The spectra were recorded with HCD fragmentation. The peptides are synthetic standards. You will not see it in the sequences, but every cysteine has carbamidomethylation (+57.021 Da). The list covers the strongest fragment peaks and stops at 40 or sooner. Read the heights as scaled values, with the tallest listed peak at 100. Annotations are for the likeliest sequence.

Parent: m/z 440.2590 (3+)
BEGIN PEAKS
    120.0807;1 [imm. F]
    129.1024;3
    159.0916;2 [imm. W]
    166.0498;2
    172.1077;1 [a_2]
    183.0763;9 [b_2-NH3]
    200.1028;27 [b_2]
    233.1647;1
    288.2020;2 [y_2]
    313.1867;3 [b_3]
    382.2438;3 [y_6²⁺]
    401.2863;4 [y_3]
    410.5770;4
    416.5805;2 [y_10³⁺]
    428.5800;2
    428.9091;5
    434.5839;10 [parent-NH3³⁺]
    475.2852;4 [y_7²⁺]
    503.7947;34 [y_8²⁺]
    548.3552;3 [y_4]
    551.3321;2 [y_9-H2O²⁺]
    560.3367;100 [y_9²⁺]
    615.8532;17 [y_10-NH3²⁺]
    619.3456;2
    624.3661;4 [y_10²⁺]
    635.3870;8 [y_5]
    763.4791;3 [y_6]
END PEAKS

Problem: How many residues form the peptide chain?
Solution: A total of 11 residues.

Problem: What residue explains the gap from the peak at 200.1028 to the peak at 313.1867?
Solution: The interval measures 113.0839 and matches leucine or isoleucine (L/I), residue mass 113.0841.

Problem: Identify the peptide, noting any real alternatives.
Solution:
1. AQLGWKSFLLR | 99%